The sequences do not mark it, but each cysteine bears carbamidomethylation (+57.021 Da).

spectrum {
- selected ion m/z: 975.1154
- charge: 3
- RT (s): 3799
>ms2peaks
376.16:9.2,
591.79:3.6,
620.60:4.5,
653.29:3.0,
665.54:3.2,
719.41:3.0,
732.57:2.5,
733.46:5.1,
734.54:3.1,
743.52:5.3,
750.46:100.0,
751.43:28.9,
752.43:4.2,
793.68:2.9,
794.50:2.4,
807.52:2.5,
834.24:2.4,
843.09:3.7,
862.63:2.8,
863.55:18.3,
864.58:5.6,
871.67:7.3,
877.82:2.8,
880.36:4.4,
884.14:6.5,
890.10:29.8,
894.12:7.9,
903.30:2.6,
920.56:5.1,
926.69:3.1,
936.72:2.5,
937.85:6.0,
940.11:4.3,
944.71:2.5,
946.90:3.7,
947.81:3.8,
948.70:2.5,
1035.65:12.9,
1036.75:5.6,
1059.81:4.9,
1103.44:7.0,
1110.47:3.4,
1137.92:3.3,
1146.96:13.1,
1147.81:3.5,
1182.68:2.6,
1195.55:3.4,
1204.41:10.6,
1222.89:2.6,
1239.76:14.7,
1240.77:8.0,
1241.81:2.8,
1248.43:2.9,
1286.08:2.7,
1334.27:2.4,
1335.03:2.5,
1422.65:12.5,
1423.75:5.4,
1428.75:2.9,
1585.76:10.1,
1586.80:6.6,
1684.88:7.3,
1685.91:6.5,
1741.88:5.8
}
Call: (fo)-LDPYDSSEDDKEYVGFATLPNQVHR (0.80)
Neutral mass: 2922.324 Da
Peak assignments: 653.29: y5, 750.46: y6 +P, 376.16: y6^2+, 863.55: y7 +L, 1035.65: y9 +AT, 1182.68: y10 +F, 1239.76: y11 +G, 620.60: y11^2+, 1059.81: y18^2+, 1146.96: y20^2+ +SS, 1204.41: y21^2+ +D, 1334.27: y23^2+ +PY, 890.10: y23^3+, 719.41: b6, 1422.65: b12, 1585.76: b13 +Y, 1684.88: b14 +V, 843.09: b14^2+, 1741.88: b15 +G, 732.57: y6-18, 733.46: y6-17, 734.54: y6-17 iso1, 864.58: y7 iso1, 1036.75: y9 iso1, 1240.77: y11 iso1, 1423.75: b12 iso1, 1586.80: b13 iso1, 1685.91: b14 iso1

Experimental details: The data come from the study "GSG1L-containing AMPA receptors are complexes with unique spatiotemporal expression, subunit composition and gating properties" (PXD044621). Source organism: Rattus norvegicus. Digestion of the proteins employed trypsin. Spectra were acquired on LTQ Orbitrap Elite. MS2 resolution: low (0.5 m/z tolerance).